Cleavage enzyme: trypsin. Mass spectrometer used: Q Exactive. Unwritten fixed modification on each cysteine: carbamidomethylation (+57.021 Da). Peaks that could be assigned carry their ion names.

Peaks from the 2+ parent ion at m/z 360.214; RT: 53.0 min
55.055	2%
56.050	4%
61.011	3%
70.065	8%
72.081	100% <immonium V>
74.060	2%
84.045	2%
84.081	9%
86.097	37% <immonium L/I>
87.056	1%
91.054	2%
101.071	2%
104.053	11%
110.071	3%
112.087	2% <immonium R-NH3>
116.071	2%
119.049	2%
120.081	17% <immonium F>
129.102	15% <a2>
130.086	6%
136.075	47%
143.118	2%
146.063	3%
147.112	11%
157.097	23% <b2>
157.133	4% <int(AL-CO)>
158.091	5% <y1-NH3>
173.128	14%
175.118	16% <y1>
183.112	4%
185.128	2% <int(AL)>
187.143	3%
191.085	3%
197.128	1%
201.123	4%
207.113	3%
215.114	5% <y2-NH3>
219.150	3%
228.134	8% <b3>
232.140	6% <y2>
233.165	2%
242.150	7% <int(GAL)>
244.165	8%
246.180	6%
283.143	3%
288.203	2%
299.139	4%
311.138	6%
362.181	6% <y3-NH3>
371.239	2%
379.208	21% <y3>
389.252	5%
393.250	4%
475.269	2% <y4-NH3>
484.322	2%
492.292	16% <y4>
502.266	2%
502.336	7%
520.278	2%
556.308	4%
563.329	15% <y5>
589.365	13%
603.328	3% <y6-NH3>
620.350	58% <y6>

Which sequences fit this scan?
VGALFGR
Reliability: very high, 99%